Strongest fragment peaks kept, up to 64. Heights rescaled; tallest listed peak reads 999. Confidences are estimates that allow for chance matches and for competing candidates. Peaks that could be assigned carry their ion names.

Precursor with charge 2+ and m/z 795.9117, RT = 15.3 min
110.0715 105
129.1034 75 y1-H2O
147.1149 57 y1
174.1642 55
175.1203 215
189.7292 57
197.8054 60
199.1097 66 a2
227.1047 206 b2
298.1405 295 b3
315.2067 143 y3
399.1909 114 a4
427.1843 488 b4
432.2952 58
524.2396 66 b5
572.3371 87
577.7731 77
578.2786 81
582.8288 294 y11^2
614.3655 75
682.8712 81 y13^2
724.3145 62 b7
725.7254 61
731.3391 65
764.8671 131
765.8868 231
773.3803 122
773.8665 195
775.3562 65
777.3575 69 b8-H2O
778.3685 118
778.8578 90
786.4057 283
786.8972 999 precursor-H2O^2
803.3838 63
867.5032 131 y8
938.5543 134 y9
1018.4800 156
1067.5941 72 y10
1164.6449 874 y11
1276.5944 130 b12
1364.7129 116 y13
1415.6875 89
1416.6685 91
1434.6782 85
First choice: PEAEPEAAPERVPAK (99%)
Precursor error: +2.5 ppm | Intensity explained: 62% | Bond coverage: 8 of 14 | Protein match: Peptidoglycan-binding protein (C3Y92_06160, A0A4P6HJ27) | Residues: 276-290 | Measured neutral mass: 1589.809 Da | Order not fixed by the main ion series: P1-E2, A8-V12, P13-A14

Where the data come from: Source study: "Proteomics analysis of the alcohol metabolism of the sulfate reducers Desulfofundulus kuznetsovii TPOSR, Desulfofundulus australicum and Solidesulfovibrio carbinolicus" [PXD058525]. Conditions of this sample: material: cells; genotype: wild type; treatment: electron donor: ethanol; dose: 20 mM; medium: sulfate basal medium with cobalt and vitamin B12; time: mid-exponential phase. Peptides were generated by digestion with trypsin. Fragmentation: HCD; instrument: Orbitrap Exploris 480.